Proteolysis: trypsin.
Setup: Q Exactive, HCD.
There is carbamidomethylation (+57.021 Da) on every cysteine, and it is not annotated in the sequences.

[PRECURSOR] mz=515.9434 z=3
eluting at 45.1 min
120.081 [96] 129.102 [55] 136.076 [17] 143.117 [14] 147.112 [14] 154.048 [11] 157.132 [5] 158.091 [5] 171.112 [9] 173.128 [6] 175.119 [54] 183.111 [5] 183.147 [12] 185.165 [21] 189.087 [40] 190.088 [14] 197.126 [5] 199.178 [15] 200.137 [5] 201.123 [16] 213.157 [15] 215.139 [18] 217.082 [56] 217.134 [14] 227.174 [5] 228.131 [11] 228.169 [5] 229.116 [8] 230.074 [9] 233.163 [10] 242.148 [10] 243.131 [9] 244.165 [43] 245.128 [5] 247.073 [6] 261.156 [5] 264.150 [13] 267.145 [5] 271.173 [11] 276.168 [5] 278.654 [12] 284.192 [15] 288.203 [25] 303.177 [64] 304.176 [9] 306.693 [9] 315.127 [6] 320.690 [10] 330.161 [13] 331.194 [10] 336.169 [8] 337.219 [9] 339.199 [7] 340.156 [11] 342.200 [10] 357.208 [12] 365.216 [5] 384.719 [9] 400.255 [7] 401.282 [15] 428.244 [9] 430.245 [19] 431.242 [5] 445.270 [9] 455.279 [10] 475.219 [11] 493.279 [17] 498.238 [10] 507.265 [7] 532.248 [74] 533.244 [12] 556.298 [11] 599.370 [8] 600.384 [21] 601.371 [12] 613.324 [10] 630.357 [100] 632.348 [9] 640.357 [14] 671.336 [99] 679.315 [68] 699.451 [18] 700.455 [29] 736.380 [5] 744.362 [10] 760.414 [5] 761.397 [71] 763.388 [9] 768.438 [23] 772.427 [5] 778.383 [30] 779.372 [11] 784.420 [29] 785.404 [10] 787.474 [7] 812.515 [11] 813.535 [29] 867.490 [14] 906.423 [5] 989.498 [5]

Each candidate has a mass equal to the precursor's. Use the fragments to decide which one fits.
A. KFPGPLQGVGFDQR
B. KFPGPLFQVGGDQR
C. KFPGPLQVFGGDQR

C, that is, KFPGPLQVFGGDQR.

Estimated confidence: very strong, 99%
Peak assignments: 120.081 Imm-F; 158.091 y1-NH3; 175.119 y1; 229.116 y4-H2O^2+; 230.074 internal GGD; 264.150 b5^2+; 276.168 b2; 303.177 y2; 320.690 b6^2+; 339.199 internal PLQ; 340.156 y6^2+; 365.216 internal PGPL; 384.719 b7^2+; 430.245 b4; 475.219 y4; 532.248 y5; 556.298 b11-NH3^2+; 613.324 b12-H2O^2+; 679.315 y6; 768.438 b7; 778.383 y7